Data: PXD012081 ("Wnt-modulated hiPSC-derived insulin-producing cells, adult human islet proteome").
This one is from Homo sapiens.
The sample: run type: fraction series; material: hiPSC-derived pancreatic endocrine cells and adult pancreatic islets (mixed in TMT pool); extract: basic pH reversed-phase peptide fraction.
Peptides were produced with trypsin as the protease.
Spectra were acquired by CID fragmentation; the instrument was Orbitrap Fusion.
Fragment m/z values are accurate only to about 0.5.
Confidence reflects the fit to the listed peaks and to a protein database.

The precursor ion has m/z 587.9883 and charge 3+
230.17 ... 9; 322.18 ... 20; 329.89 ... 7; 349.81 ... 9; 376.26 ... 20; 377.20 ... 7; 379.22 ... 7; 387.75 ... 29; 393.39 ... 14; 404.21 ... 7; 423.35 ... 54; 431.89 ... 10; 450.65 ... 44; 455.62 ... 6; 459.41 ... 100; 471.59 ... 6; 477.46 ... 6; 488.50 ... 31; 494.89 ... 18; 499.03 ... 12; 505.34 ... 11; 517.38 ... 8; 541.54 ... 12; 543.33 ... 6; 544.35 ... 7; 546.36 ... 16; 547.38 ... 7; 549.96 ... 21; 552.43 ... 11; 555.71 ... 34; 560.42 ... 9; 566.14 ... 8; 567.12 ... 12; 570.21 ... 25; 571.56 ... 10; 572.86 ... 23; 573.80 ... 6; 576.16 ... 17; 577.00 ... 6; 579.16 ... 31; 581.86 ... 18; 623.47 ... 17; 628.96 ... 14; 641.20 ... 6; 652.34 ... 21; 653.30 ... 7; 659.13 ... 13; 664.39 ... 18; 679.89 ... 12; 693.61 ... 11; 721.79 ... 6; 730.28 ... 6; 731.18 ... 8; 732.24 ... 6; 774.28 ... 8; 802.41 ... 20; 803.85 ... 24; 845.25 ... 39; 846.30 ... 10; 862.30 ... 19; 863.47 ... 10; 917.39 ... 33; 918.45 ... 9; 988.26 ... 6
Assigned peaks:
* 459.41 = y8^2+
* 423.35 = b6^2+
* 845.25 = b6
* 917.39 = y8
* 549.96 = b9^2+
* 664.39 = y5
* 494.89 = y9^2+
* 623.47 = b10^2+
* 546.36 = b3
* 679.89 = b11^2+
* 846.30 = b6 M+1
* 560.42 = y10^2+
* 918.45 = y8 M+1
* 774.28 = b5
* 517.38 = y4
* 547.38 = b3 M+1
* 404.21 = y3
* 730.28 = b12^2+
Plausible peptides: {"[TMT6plex]-TSQPMAPGVFLTQR": "99%"}
Modifications: a TMT 6/10/11-plex tag on the N-terminus
Chemical formula: C75[13C]4H129N20[15N]O22S
Bonds covered: 8 of 13
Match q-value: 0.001
From protein: Lysine-specific demethylase PHF2 (PHF2, O75151)
Observed mass: 1760.943 Da
Order not shown by the fragments: T1-Q3, P7-V9, Q13-R14